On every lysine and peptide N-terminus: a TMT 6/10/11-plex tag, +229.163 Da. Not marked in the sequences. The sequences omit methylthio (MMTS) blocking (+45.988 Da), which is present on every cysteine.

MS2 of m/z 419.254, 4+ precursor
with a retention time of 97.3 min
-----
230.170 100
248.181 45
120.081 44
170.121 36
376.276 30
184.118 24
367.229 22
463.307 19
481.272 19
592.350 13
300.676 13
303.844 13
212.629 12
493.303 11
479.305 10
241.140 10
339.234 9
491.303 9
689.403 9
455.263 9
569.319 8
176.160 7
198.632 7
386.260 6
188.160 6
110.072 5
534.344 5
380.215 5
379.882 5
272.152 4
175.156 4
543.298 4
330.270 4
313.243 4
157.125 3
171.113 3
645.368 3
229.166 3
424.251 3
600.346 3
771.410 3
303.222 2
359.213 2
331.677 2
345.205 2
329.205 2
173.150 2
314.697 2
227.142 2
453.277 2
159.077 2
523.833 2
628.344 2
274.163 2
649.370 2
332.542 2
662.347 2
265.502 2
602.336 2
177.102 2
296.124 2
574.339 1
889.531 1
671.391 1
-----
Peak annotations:
  230.170 intact tag
  120.081 immonium F
  376.276 y_1
  184.118 b_1²⁺
  367.229 b_1
  481.272 b_3
  592.350 y_3
  212.629 b_2²⁺
  493.303 b_5²⁺
  241.140 b_3²⁺
  339.234 a_1
  491.303 y_2
  689.403 y_4
  110.072 immonium H
  424.251 b_2
  600.346 a_4
  345.205 y_4²⁺
  329.205 b_5³⁺
  453.277 a_3
  523.833 y_5²⁺
  628.344 b_4
  574.339 y_3-H2O
  671.391 y_4-H2O
Interpretation: HGGFKPTDK
Confidence: 99%
Close rivals: none found
Modified residues: only the fixed ones
Calculated monoisotopic mass: 1672.9869 Da
Bond coverage: 8 of 8
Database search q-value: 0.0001
Protein match: Creatine kinase M-type (CKM, P00563)
Residues: 97-105
Organism: Oryctolagus cuniculus

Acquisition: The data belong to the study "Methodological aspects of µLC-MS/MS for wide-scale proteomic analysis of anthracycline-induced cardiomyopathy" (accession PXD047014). In terms of species, the sample is from Oryctolagus cuniculus. Recorded for this sample: strain: New Zealand White; material: left ventricular myocardium; tmt channels: daunorubicin-treated and saline control, 3 animals each. Proteolytic enzyme: trypsin. How were the spectra acquired? On Q Exactive, using HCD.